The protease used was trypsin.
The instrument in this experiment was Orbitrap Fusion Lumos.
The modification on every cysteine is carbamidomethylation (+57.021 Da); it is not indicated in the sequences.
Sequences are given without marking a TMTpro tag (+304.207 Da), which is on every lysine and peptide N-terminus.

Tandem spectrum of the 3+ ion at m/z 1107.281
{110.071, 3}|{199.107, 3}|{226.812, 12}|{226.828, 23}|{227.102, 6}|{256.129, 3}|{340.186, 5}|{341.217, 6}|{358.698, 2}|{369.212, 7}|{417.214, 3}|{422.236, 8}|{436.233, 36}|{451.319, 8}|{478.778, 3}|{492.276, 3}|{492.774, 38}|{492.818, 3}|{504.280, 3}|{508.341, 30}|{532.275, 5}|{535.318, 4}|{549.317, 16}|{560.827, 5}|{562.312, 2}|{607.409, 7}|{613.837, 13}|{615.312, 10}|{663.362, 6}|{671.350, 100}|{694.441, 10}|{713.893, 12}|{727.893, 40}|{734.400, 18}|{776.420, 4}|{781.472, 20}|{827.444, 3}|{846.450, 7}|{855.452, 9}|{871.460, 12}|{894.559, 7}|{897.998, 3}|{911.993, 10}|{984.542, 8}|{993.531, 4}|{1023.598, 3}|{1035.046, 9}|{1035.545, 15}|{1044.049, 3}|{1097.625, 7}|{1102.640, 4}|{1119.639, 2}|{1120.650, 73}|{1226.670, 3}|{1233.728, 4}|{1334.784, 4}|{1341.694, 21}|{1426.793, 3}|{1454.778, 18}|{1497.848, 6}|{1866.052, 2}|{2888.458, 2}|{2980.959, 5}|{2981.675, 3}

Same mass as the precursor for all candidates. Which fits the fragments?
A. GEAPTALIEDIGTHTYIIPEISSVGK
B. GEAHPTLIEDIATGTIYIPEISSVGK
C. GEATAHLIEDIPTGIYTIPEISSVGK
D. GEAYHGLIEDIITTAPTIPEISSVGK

Answer: C (GEATAHLIEDIPTGIYTIPEISSVGK).

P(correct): 99%
Annotation:
451.319,y1 +K
508.341,y2 +G
607.409,y3 +V
694.441,y4 +S
781.472,y5 +S
894.559,y6 +I
1023.598,y7 +E
1120.650,y8 +P
560.827,y8^2
1233.728,y9 +I
1334.784,y10 +T
1497.848,y11 +Y
1866.052,y15
562.312,b3 +GEA
663.362,b4 +T
734.400,b5 +A
871.460,b6 +H
436.233,b6^2
984.542,b7 +L
492.774,b7^2
1097.625,b8 +I
549.317,b8^2
1226.670,b9 +E
613.837,b9^2
1341.694,b10 +D
671.350,b10^2
1454.778,b11 +I
727.893,b11^2
776.420,b12^2 +P
855.452,b14^2 +TG
911.993,b15^2 +I
993.531,b16^2 +Y
1044.049,b17^2 +T
1102.640,y8-H2O
846.450,b14-H2O^2
1035.046,b17-H2O^2
199.107,int PT
227.102,int PE
256.129,int PTG
340.186,int IPE
369.212,int IPTG
532.275,int PTGIY
110.071,imm. H
1035.545,b17-H2O^2 iso1